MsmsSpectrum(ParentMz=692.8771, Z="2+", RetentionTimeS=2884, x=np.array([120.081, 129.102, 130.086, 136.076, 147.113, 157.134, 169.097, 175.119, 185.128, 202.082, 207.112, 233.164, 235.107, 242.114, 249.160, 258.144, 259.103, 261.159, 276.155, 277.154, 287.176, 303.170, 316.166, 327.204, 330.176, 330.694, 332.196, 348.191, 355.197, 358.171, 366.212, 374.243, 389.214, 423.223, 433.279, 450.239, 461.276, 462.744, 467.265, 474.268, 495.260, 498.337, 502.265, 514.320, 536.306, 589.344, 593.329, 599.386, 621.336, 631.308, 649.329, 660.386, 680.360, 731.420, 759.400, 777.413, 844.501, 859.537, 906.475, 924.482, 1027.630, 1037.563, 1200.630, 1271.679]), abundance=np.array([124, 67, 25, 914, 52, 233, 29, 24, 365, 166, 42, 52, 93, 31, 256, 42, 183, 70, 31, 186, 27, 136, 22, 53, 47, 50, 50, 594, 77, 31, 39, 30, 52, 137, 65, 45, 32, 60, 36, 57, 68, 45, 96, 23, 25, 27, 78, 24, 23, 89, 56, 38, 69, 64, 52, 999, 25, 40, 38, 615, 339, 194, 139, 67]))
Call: IAYLFPSGLFEK
Match confidence: near certain, 99%
PTMs: none
Molecular formula: C69H101N13O17
Calculated monoisotopic mass: 1383.7438 Da
Error: -3.0 ppm
Explained intensity: 77%
Cleavages seen: 10 of 11
Species: Homo sapiens
Measured neutral mass: 1383.740 Da
What each peak is: 147.11 y1, 276.16 y2, 423.22 y3, 536.31 y4, 593.33 y5, 680.36 y6, 777.41 y7, 389.21 y7(2+), 924.48 y8, 462.74 y8(2+), 1037.56 y9, 1200.63 y10, 185.13 b2, 348.19 b3, 461.28 b4, 129.10 y1-H2O, 130.09 y1-NH3, 258.14 y2-H2O, 759.40 y7-H2O, 906.48 y8-H2O, 157.13 a2, 433.28 a4, 207.11 AY-CO internal, 233.16 LF-CO internal, 235.11 AY internal, 242.11 PSG internal, 249.16 YL-CO internal, 261.16 LF internal, 277.15 YL internal, 355.20 PSGL internal, 495.26 AYLF internal, 502.27 PSGLF internal, 631.31 PSGLFE internal, 120.08 immonium F, 136.08 immonium Y
Probable co-eluting peptide: NSGVPAFLTPLLR [z=2] - 175.12 y1, 202.08 b2, 259.10 b3, 358.17 b4, 498.34 y4, 599.39 y5, 859.54 y7, 1027.63 y9

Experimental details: Sample from Homo sapiens. Experimental condition: run type: fraction series; strain: MHCC97H; material: cells; health: hepatocellular carcinoma; method: Q Exactive, data-dependent LC-MS/MS; fraction: fraction 20. Which fragmentation method? HCD.